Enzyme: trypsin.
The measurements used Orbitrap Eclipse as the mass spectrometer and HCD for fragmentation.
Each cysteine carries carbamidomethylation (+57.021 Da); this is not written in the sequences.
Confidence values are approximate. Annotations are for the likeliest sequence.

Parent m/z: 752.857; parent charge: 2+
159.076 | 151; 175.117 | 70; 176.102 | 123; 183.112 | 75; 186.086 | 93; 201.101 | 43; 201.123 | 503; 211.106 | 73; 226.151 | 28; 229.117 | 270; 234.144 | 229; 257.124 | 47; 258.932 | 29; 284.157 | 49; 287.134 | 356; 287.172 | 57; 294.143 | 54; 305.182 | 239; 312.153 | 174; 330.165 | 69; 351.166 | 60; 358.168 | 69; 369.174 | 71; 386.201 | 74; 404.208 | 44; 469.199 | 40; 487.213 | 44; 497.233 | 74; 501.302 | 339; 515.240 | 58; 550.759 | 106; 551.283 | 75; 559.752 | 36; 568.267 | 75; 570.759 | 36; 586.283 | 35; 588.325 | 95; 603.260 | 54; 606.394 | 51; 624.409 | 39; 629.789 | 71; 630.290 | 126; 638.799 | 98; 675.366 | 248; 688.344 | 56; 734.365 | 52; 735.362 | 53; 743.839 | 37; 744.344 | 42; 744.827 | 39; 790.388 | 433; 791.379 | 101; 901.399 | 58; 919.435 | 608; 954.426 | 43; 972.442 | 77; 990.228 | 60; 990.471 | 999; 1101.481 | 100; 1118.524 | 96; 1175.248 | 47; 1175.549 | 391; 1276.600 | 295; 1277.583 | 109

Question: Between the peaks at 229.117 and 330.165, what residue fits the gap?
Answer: Gap of 101.048 observed, consistent with residue mass 101.048 for threonine (T).

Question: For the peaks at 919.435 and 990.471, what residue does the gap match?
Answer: The observed gap, 71.036, agrees with the residue mass of alanine (A), 71.037.

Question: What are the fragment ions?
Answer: 234.14 y2 +SK, 305.18 y3 +A, 501.30 y5 +PV, 588.33 y6 +S, 675.37 y7 +S, 790.39 y8 +D, 919.44 y9 +E, 990.47 y10 +A, 1118.52 y11 +Q, 1175.55 y12 +G, 1276.60 y13 +T, 638.80 y13^2+, 688.34 y14^2+ +V, 229.12 b2 +EV, 330.17 b3 +T, 515.24 b5 +GQ, 586.28 b6 +A, 1101.48 b11, 287.17 y3-18, 550.76 y11-18^2+, 629.79 y13-18^2+, 630.29 y13-17^2+, 211.11 b2-18, 312.15 b3-18, 369.17 b4-18, 497.23 b5-18, 568.27 b6-18, 201.12 a2, 744.34 p-17^2+, 159.08 TG internal, 186.09 GQ internal, 257.12 GQA internal, 284.16 SPV internal, 287.13 TGQ internal, 386.20 VTGQ internal

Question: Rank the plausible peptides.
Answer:
  EVTGQAEDSSPVASK, firm, 99%